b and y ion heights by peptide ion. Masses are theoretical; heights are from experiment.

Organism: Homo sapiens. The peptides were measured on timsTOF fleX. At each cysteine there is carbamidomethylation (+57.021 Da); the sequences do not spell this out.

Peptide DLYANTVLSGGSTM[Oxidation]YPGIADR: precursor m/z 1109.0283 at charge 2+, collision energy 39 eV
361.183, 657 <y3>;
392.182, 768 <b3>;
463.219, 351 <b4>;
628.341, 999 <y6>;
777.378, 620 <b7>;
791.405, 601 <y7>;
1091.537, 638 <b11>;
1327.595, 500 <y13>;
1426.652, 879 <b14>;
1589.715, 305 <b15>

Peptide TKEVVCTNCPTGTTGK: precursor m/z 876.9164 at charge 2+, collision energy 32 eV
406.230, 733 <y4>;
458.261, 999 <b4>;
557.329, 723 <b5>;
818.408, 563 <b7>;
1196.503, 191 <y11>;
1394.640, 128 <y13>

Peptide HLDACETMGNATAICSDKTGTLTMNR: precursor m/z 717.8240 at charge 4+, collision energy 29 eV
366.177, 380 <b3>;
414.171, 490 <b7²⁺>;
437.214, 658 <b4>;
508.202, 561 <b9²⁺>;
521.250, 406 <y4>;
568.790, 451 <y10²⁺>;
597.245, 348 <b5>;
600.742, 999 <b11²⁺>;
612.306, 728 <y11²⁺>;
692.321, 960 <y12²⁺>;
726.288, 574 <b6>;
743.327, 464 <b14²⁺>;
748.863, 445 <y13²⁺>;
784.382, 464 <y14²⁺>;
792.403, 367 <y7>;
827.335, 522 <b7>;
834.906, 580 <y15²⁺>;
870.424, 586 <y16²⁺>;
893.451, 303 <y8>;
927.446, 541 <y17²⁺>;
955.957, 374 <y18²⁺>;
958.376, 322 <b8>;
1015.397, 226 <b9>;
1021.477, 432 <y19²⁺>;
1021.546, 251 <y9>;
1072.001, 451 <y20²⁺>;
1117.977, 322 <b21²⁺>;
1129.440, 297 <b10>;
1200.477, 284 <b11>

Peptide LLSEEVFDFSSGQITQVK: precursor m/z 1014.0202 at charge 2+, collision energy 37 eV
475.287, 649 <y4>;
572.293, 999 <b5>;
671.361, 500 <b6>;
860.484, 737 <y8>;
1080.525, 150 <b9>;
1209.611, 687 <y11>;
1356.679, 287 <y12>